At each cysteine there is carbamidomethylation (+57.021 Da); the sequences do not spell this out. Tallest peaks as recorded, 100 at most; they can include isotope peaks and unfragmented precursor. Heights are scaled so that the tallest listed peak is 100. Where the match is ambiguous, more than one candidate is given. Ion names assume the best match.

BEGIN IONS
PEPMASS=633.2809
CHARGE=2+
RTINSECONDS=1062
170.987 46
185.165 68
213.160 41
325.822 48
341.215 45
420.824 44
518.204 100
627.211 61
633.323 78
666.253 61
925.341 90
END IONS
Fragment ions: y5 666.253 | y7 925.341 | b2 213.160 | b3 341.215 | a2 185.165
Possible peptides:
  VLQCVNCGCR | 90%
PTMs: only the fixed ones | Calculated monoisotopic mass: 1264.5475 Da | Share of listed intensity explained: 45% | Bonds covered: 3 of 9 | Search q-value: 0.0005 | Precursor neutral mass: 1264.547 Da

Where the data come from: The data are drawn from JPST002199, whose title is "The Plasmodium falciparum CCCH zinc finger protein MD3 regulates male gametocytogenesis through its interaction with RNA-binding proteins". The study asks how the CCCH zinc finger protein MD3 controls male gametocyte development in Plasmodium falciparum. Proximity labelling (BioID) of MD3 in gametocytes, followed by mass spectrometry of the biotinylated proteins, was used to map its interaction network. Conditions of this sample: organism: Plasmodium falciparum. Protease: trypsin. Fragmentation was done with HCD.